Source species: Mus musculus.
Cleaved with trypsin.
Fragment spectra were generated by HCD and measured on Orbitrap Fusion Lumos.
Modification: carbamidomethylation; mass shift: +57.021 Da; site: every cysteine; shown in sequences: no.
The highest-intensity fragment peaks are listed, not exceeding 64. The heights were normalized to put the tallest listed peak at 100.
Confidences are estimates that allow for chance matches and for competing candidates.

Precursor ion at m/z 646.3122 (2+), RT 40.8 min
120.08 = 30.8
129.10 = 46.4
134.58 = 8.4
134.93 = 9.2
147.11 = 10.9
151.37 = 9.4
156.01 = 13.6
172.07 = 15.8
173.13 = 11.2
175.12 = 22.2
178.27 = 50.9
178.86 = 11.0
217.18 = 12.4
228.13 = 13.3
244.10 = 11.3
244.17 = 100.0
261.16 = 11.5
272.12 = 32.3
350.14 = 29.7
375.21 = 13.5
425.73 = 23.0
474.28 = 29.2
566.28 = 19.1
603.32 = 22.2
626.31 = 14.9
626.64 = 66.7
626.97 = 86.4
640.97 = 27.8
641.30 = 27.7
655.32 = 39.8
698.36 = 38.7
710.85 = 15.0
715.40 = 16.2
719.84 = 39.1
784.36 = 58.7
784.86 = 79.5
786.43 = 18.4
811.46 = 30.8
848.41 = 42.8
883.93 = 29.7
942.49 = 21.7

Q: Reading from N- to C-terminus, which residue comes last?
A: Lysine (K).

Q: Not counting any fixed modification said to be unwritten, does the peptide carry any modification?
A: No, there is none to report.

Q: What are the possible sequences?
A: SDFMISHPMVK (almost certain, 99%)

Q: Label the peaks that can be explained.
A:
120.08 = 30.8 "imm F"
129.10 = 46.4 "y(1)-H2O+"
134.58 = 8.4 "?"
134.93 = 9.2 "?"
147.11 = 10.9 "y(1)+"
151.37 = 9.4 "?"
156.01 = 13.6 "?"
172.07 = 15.8 "?"
173.13 = 11.2 "?"
175.12 = 22.2 "?"
178.27 = 50.9 "?"
178.86 = 11.0 "?"
217.18 = 12.4 "?"
228.13 = 13.3 "?"
244.10 = 11.3 "?"
244.17 = 100.0 "?"
261.16 = 11.5 "?"
272.12 = 32.3 "?"
350.14 = 29.7 "b(3)+"
375.21 = 13.5 "?"
425.73 = 23.0 "?"
474.28 = 29.2 "y(4)+"
566.28 = 19.1 "?"
603.32 = 22.2 "?"
626.31 = 14.9 "?"
626.64 = 66.7 "?"
626.97 = 86.4 "?"
640.97 = 27.8 "?"
641.30 = 27.7 "?"
655.32 = 39.8 "?"
698.36 = 38.7 "y(6)+"
710.85 = 15.0 "?"
715.40 = 16.2 "?"
719.84 = 39.1 "?"
784.36 = 58.7 "?"
784.86 = 79.5 "?"
786.43 = 18.4 "?"
811.46 = 30.8 "y(7)+"
848.41 = 42.8 "?"
883.93 = 29.7 "?"
942.49 = 21.7 "y(8)+"

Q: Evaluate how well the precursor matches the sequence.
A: The computed m/z is 646.3123; the error is therefore -0.2 ppm.

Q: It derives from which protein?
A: Jouberin (Ahi1, Q8K3E5), residues 207 to 217.